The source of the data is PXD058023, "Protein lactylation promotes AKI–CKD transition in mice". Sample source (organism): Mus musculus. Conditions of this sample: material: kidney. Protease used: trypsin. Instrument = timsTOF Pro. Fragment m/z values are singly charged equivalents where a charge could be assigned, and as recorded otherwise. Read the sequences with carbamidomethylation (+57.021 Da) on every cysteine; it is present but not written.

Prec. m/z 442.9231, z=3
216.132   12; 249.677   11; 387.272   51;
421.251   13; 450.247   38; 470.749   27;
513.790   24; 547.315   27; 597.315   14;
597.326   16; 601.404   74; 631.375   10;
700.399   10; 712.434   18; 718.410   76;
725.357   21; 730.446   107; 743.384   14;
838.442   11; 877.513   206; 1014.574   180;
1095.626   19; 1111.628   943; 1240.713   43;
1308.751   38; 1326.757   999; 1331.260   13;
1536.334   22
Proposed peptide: SKPHFEK[+86.0368]LVR (probable, 90%)
Formula: C61H99N17O16; Theoretical neutral mass: 1325.7456 Da; Mass error: +1.4 ppm; Bond coverage: 6 of 9; Taxon: Mus musculus; Stretches of unproven order: S1-K2, L8-R10
Interpreted peaks: 1326.76 is precursor, 1111.63 is y8, 877.51 is y6, 1014.57 is y7, 730.45 is y5, 601.40 is y4, 387.27 is y3, 450.25 is b4, 470.75 is b7^2+, 547.32 is y8-H2O^2+, 725.36 is internal-PHFEK[+86.0368], 712.43 is y5-H2O, 597.32 is b5, 216.13 is b2, 838.44 is internal-PHFEK[+86.0368]L